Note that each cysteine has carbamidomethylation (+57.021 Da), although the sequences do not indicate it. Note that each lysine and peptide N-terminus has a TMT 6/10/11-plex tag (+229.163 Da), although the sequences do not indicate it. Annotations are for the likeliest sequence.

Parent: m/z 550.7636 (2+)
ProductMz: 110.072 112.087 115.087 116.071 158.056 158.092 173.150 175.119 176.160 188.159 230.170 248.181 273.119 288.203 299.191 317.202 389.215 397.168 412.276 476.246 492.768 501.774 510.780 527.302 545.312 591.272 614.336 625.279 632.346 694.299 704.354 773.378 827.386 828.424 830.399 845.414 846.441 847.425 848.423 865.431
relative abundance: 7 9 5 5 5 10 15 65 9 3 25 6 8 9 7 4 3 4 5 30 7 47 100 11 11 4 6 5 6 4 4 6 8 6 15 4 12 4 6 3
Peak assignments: [(175.119, "y1 +R"), (389.215, "y3 +VD"), (476.246, "y4 +S"), (591.272, "y5 +D"), (704.354, "y6 +L"), (397.168, "b1 +S[Phospho]"), (625.279, "b3 +LD"), (158.092, "y1-NH3"), (273.119, "y2-NH3"), (412.276, "b2-H3PO4"), (527.302, "b3-H3PO4"), (614.336, "b4-H3PO4"), (694.299, "b4-H2O"), (828.424, "b6-H3PO4"), (501.774, "prec-H3PO4++"), (112.087, "immonium R-NH3"), (230.170, "whole tag")]
Top hit: S[Phospho]LDSVDR
Est. probability: 99%
Elemental formula: C39[13C]4H75N11[15N]O19P | Calculated monoisotopic mass: 1099.5114 Da | Share of listed intensity explained: 49% | Bond coverage: 5 of 6 | Taxon: Mus musculus | Residues whose order the peaks leave open: V5-D6

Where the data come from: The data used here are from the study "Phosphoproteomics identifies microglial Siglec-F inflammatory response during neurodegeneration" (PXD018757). Source organism: Mus musculus. Urea lysis, trypsin digestion, TMT 6/10-plex labelling, pTyr IP plus IMAC, pSer/pThr motif IP, high-pH fractionation, Fe-NTA; nanoLC-MS/MS on Q Exactive Plus/HF-X Orbitrap, HCD. Sample details: method: TMT labelled, phosphopeptide enrichment, LC-MS/MS. Digest: trypsin. Fragmentation | HCD.